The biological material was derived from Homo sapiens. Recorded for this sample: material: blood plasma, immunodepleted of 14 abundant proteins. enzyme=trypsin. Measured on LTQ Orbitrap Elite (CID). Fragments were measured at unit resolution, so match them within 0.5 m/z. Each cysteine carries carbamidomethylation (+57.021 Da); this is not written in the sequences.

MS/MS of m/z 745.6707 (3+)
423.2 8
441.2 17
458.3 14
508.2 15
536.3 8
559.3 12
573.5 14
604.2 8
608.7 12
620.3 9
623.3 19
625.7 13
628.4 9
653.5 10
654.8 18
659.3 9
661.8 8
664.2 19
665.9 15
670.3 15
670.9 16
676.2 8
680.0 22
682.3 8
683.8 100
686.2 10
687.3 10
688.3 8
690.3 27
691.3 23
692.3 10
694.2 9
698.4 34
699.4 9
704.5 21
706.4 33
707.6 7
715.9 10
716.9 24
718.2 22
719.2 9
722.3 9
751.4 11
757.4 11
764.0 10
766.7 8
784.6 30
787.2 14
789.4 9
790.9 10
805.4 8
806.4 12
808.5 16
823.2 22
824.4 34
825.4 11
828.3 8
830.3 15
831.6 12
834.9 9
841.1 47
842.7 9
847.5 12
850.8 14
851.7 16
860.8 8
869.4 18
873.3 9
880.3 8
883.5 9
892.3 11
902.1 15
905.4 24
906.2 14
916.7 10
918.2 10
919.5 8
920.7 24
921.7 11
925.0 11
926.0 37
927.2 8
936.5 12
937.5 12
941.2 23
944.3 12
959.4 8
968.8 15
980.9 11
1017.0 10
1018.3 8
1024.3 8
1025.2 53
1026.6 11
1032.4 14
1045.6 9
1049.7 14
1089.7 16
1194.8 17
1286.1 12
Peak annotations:
y4	458.3
y5	573.5
y6	704.5
y7	805.4
y11++	706.4
y12++	784.6
y13++	841.1
y14++	905.4
y15++	941.2
y17+++	698.4
b7	824.4
b11++	715.9
b7-H2O	806.4
b7 13C	825.4
Possible identities:
- [+27.9949]-NPDAEIRPWCYTMDPSVR, 0.75
Observed mass: 2233.990 Da